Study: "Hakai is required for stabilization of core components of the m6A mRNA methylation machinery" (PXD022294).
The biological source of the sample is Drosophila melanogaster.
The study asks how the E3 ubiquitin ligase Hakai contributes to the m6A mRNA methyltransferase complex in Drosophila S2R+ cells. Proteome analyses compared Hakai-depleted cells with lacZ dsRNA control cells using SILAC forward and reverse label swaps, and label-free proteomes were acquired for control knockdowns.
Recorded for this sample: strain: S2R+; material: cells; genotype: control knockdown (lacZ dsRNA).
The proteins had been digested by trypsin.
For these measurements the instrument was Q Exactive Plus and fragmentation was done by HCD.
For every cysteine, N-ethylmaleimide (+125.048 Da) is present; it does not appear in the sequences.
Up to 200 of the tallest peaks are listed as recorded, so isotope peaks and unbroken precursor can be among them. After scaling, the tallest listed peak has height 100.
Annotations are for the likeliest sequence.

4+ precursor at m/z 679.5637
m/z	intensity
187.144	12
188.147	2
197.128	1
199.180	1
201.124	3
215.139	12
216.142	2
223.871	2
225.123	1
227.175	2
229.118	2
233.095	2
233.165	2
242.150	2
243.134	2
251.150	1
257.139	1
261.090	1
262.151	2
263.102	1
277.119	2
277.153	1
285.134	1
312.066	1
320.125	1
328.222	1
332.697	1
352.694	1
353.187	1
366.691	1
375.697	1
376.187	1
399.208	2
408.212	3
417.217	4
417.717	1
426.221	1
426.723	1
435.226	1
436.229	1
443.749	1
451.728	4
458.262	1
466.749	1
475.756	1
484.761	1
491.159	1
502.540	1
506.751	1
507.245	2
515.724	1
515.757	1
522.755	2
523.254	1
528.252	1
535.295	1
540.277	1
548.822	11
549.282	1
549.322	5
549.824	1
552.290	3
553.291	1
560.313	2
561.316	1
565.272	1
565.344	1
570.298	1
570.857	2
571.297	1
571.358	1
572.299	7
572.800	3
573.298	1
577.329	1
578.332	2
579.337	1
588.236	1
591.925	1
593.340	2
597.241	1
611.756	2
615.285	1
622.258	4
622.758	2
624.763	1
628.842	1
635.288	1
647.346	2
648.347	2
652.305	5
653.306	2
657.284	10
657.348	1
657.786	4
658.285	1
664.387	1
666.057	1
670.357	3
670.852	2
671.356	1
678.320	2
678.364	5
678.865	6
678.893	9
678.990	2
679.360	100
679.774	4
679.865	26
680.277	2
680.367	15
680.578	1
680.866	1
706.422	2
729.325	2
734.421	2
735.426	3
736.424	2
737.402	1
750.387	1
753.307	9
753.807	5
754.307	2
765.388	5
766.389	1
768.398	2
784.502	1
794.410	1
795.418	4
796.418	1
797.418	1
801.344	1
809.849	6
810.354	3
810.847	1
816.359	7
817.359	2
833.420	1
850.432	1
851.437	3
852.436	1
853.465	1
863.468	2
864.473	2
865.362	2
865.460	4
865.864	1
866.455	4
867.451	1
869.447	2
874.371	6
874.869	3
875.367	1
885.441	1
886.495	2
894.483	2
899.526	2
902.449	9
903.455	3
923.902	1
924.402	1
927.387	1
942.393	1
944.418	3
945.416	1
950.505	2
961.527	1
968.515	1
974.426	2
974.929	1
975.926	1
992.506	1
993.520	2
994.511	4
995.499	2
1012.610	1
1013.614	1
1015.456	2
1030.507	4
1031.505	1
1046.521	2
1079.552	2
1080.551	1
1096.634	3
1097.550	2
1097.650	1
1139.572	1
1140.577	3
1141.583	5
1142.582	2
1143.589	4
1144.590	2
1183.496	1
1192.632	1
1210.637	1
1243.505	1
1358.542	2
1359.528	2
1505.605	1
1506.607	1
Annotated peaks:
ion	m/z
y2 +SR	262.151
y3 +H	399.208
y4 +E	528.252
y5 +S	615.285
y6 +N	729.325
y7 +S	816.359
y8 +Q	944.418
y9 +A	1015.456
y10 +C	1243.505
y10(2+)	622.258
y11 +D	1358.542
y12 +F	1505.605
y12(2+)	753.307
y12(3+)	502.540
y13(2+) +L	809.849
y14(2+) +E	874.371
y15(2+) +V	923.902
y16(2+) +T	974.426
b2 +EL	243.134
b5 +GRN	570.298
b7 +PT	768.398
b8 +T	869.447
b8(2+)	435.226
b9 +V	968.515
b9(2+)	484.761
b10 +E	1097.550
b10(2+)	549.282
b11 +L	1210.637
y8-17	927.387
y14-18(2+)	865.362
b2-18	225.123
b5-18	552.290
b7-18	750.387
b7-18(2+)	375.697
b7-17(2+)	376.187
b8-18	851.437
b8-18(2+)	426.221
b9-18	950.505
b9-18(2+)	475.756
b10-18	1079.552
b10-18(2+)	540.277
b11-18	1192.632
b12-18(2+)	670.357
a2	215.139
int. FDC	491.159
a2 iso1	216.142
b8-18(2+) iso1	426.723
b5-18 iso1	553.291
b5 iso1	571.297
y10(2+) iso1	622.758
b12-18(2+) iso1	670.852
b12-18(2+) iso2	671.356
y12(2+) iso1	753.807
y12(2+) iso2	754.307
y13(2+) iso1	810.354
y7 iso1	817.359
b8-18 iso1	852.436
y14-18(2+) iso1	865.864
y14(2+) iso1	874.869
y14(2+) iso2	875.367
y15(2+) iso1	924.402
y8 iso1	945.416
y16(2+) iso1	974.929
b10-18 iso1	1080.551
y12 iso1	1506.607
Rank 1: ELGRNPTTVELFDCAQSNSEHSR
Conf.: 99%
PTMs: only the fixed ones | Monoisotopic mass: 2714.2355 Da | Precursor mass error: -3.6 ppm | Matched intensity: 24% | Bond coverage: 17 of 22 | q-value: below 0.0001 | Protein: Phosphoribosylformylglycinamidine synthase (Pfas, P35421) | Residues: 214-236 | Organism: Drosophila melanogaster | Neutral mass: 2714.226 Da
Another precursor seems to contribute: SEKLDQAIALLR, charge 2, m/z 678.90; its peaks: b4 458.262, y7 784.502, y8 899.526, y9 1012.610